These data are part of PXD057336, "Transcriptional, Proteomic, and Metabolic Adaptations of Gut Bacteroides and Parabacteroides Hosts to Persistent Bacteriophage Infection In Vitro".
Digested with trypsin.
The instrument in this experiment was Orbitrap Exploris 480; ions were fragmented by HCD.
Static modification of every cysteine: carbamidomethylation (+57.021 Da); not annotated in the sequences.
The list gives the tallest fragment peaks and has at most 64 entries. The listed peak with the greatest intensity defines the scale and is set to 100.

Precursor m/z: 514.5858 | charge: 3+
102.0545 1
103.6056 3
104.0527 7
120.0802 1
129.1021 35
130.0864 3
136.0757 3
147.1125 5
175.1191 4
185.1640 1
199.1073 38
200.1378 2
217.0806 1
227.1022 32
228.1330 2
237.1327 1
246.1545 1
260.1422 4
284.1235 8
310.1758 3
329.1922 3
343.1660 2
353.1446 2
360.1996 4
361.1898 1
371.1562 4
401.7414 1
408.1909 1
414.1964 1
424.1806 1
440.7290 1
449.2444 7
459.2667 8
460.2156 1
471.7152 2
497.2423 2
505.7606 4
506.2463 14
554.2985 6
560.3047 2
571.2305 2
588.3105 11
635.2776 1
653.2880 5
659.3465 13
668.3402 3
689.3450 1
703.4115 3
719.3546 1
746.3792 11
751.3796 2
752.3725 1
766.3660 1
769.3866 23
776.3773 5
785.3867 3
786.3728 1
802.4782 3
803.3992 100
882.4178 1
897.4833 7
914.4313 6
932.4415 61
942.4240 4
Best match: VHEETGISENDIAK (90%)
Mods: none
Elemental formula: C64H104N18O26
Observed mass: 1540.736 Da
Residues the ladder does not order: V1-H2, E3-G6, N10-A13
Assigned peaks: y1-H2O 129.1021, y7 776.3773, y1 147.1125, b6 653.2880, y1-NH3 130.0864, y2-H2O 200.1378, y5 560.3047, y6 689.3450, b7 766.3660, immonium E 102.0545, b6-H2O 635.2776, b2 237.1327
Likely interfering peptide: MKTNPFYK, charge 2, m/z 514.77; its peaks: b2 260.1422, y2 310.1758, b3 361.1898, y4 554.2985, y5 668.3402, b6 719.3546, y6 769.3866, b7 882.4178, y7 897.4833